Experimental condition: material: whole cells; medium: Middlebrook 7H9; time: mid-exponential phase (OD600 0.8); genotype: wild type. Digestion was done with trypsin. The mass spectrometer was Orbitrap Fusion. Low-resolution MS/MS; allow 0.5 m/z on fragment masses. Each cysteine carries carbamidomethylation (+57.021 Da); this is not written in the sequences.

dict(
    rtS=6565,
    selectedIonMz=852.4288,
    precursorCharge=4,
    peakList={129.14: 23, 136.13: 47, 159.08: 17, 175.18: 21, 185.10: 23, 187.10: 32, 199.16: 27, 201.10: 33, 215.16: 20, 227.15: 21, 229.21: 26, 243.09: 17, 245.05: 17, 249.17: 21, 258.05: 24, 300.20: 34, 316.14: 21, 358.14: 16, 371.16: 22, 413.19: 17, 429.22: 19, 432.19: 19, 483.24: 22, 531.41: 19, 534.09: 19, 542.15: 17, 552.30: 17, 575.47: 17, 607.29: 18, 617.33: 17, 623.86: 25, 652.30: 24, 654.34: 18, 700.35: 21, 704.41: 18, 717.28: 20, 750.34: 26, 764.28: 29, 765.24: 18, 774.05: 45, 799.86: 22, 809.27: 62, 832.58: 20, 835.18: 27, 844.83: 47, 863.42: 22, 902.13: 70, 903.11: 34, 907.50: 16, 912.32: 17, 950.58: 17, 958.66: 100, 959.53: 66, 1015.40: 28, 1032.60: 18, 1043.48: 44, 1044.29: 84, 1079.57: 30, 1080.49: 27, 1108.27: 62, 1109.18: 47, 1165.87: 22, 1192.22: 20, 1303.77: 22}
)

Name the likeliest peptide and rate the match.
{"VEGM(+15.99)AFLADEIEGIIDAALEGTLAEKENDKAK": "very strong"}

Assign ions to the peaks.
mz,ion
129.14,y1-H2O+
201.10,a2+
229.21,b2+
258.05,a3+
575.47,y5+
623.86,y11++
704.41,y6+
764.28,b7+
765.24,b7+ 13C
809.27,y15++
832.58,y7+
844.83,y16++
902.13,y17++
950.58,b9+
958.66,y18++
1015.40,y19++ or y9-NH3+
1032.60,y9+
1043.48,y20++ or b20-H2O++
1079.57,b10+
1108.27,y21++
1303.77,y12+

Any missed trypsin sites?
2, on the C-terminal side of K26 and K30.

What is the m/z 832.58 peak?
The ion y7+ accounts for m/z 832.58: the last 7 residues (KENDKAK), charge 1+.